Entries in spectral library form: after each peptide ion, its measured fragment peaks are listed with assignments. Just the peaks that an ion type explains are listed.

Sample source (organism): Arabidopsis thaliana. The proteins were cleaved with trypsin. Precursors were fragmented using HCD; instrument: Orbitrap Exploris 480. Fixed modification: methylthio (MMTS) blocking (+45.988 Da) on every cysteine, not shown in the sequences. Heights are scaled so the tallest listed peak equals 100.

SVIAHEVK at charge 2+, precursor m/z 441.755
ion 129.1025: 13 y1-H2O
ion 130.0865: 12 y1-NH3
ion 147.1131: 17 y1
ion 157.1338: 2 int(IA-CO)
ion 159.1131: 100 a2
ion 185.1288: 2 int(IA)
ion 187.1081: 26 b2
ion 209.1040: 5 int(AH)
ion 229.1190: 2 int(EV)
ion 246.1819: 5 y2
ion 256.6457: 3 y4++
ion 267.1097: 8 int(HE)
ion 292.1641: 3 y5++
ion 300.1925: 3 b3
ion 322.1879: 7 int(IAH)
ion 338.1466: 11 int(AHE)
ion 348.1676: 2 int(HEV-H2O)
ion 348.7064: 12 y6++
ion 357.2140: 5 y3-H2O
ion 366.1782: 4 int(HEV)
ion 375.2244: 9 y3
ion 398.2411: 2 y7++
ion 437.2152: 8 int(AHEV)
ion 451.2306: 16 int(IAHE)
ion 494.2710: 1 y4-H2O
ion 512.2836: 16 y4
ion 565.3080: 2 y5-H2O
ion 583.3182: 43 y5
ion 637.3316: 4 b6
ion 678.3944: 2 y6-H2O
ion 696.4053: 49 y6
ID confidence: 0.99